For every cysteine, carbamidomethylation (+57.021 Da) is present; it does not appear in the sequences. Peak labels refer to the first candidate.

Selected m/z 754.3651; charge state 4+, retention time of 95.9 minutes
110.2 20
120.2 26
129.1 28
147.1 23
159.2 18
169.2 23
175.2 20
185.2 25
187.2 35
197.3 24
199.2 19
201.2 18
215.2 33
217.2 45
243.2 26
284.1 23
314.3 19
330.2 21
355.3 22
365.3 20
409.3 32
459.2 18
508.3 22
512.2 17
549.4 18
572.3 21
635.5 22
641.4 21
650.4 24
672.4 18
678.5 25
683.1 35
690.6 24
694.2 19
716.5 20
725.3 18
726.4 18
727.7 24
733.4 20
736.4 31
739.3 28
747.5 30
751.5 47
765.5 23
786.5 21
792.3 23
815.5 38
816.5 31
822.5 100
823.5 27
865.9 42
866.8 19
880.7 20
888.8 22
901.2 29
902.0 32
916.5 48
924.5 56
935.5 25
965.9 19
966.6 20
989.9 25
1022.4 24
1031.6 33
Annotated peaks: immonium H = 110.2 | immonium F = 120.2 | y1-H2O = 129.1 | y1 = 147.1 | a2 = 159.2 | b2 = 187.2 | y3 = 365.3 | a4 = 409.3 | b5 = 508.3 | y5 = 549.4 | y6 = 650.4 | b12(2+) = 683.1 | b7 = 736.4 | b13(2+) = 739.3 | y7 = 751.5 | y8 = 822.5 | y8+i = 823.5 | b17(2+) = 916.5 | y9 = 935.5 | b18(2+) = 989.9 | b19-H2O(2+) = 1031.6
Assignment: GELHAIDMDMNHIPDAAM[Oxidation]TIATTALFAK
Conf.: speculative, 35%
Competing matches: GELHAIDM[Oxidation]DMNHIPDAAMTIATTALFAK - speculative, 30%; GELHAIDMDM[Oxidation]NHIPDAAMTIATTALFAK - speculative, 30%
Neutral mass: 3013.431 Da

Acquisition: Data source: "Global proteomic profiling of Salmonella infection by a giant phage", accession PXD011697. Taxon: Salmonella phage SPN3US. Conditions of this sample: material: cells; medium: M9CA medium with glucose. The proteins underwent trypsin digestion. Instrument for these spectra: Orbitrap Fusion Lumos. Fragments were measured at unit resolution, so match them within 0.5 m/z.